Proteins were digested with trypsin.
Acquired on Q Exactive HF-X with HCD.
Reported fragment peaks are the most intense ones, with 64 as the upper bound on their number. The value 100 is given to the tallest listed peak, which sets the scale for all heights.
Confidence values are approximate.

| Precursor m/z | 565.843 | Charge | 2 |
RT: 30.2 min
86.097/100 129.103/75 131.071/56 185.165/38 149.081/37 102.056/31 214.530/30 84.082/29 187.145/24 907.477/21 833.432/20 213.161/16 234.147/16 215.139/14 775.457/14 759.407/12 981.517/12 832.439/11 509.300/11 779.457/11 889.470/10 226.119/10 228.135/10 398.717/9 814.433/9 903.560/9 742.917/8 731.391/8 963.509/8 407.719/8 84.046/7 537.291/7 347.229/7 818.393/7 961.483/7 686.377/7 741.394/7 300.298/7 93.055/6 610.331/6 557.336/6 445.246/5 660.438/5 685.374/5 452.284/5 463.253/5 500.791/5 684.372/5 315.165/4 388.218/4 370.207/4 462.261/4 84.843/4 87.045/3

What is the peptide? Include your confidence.
INKDTLVISK [99%]

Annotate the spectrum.
ion	m/z
imm. K-NH3	84.082
imm. L/I	86.097
y1-H2O	129.103
b2	228.135
y2	234.147
y3	347.229
y8++	452.284
y9-NH3++	500.791
y9++	509.300
p-NH3++	557.336
y6	660.438
y7	775.457
y8	903.560

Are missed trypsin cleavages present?
Yes; the enzyme missed 1, after K3.

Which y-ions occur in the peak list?
y2, y3, y6, y7, y8 and y9.